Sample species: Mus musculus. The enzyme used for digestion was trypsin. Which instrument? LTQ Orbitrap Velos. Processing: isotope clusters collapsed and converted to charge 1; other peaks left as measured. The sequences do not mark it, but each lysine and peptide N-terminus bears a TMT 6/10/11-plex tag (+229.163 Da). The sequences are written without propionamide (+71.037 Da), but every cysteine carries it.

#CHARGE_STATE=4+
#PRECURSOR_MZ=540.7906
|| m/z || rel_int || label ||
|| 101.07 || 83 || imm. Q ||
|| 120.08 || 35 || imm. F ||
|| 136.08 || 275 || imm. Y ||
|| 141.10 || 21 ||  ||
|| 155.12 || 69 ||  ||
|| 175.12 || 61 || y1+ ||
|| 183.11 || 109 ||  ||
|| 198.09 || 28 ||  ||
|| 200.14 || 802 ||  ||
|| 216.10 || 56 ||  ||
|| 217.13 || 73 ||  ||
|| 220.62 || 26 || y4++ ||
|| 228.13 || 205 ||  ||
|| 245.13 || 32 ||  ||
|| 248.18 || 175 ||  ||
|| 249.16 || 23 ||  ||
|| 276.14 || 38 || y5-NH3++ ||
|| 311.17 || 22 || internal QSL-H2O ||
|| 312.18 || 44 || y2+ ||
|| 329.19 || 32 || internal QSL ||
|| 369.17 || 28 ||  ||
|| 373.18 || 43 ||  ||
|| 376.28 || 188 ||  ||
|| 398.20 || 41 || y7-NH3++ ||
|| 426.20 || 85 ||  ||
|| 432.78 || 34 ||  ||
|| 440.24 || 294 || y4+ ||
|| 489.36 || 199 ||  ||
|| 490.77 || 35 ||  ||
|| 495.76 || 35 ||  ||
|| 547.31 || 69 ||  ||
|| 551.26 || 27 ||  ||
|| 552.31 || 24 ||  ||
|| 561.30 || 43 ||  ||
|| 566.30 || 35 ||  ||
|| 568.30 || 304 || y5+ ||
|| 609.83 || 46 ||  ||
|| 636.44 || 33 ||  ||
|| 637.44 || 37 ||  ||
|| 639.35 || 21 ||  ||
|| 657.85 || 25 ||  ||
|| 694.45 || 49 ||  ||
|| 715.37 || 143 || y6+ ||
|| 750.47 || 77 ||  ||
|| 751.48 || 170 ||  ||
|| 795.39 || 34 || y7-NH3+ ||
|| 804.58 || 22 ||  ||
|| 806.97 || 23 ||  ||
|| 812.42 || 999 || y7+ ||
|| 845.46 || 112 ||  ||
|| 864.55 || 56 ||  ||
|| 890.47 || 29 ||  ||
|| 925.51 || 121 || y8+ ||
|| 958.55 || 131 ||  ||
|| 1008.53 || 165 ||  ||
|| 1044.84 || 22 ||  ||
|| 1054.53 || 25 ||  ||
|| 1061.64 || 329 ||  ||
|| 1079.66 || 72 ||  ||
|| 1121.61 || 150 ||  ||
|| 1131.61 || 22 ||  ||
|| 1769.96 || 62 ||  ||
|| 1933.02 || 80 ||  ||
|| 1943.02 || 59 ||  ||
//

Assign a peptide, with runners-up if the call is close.
NLYGTQSLELPFQGAHR (firm)

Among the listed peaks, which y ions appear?
y1, y2, y4, y5, y6, y7 and y8.

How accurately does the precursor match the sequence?
That is an error of +0.3 ppm, since the calculated m/z is 540.7904.